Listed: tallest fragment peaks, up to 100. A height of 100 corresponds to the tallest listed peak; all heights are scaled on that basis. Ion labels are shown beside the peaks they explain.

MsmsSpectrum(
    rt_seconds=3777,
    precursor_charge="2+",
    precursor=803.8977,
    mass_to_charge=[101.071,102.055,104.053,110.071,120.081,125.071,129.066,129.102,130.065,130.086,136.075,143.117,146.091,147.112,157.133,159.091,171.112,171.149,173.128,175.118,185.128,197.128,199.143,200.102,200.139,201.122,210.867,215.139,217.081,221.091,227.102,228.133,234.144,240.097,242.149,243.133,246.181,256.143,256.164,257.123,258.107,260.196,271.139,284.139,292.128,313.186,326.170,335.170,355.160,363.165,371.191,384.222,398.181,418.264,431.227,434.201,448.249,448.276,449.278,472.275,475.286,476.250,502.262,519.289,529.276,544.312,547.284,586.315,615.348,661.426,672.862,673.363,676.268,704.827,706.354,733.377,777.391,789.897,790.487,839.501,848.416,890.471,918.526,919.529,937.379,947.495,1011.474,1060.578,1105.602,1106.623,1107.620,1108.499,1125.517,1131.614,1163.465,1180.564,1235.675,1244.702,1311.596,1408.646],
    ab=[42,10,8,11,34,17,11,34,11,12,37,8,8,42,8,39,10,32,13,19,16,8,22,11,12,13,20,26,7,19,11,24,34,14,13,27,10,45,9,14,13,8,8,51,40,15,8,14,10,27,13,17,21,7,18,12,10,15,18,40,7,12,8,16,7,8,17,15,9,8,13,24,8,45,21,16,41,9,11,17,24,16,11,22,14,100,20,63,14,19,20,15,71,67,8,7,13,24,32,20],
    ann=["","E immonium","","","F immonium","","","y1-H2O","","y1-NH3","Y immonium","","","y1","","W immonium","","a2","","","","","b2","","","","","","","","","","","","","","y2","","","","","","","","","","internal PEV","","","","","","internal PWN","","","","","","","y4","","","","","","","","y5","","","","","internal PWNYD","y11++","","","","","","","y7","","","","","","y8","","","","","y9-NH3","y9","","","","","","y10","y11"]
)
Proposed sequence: VVPWNYDFNPEVK
P(correct): 0.99
PTMs: none
Chemical formula: C77H107N17O21
Calculated mass: 1605.7827 Da
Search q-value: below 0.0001
Order not shown by the fragments: D7-F8, P10-E11

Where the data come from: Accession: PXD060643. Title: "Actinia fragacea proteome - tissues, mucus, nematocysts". Species: Actinia fragacea. Conditions of this sample: material: nematocysts; extract: SDT buffer protein extract, trypsin digest. Digest: trypsin. Analysis was carried out on Q Exactive HF.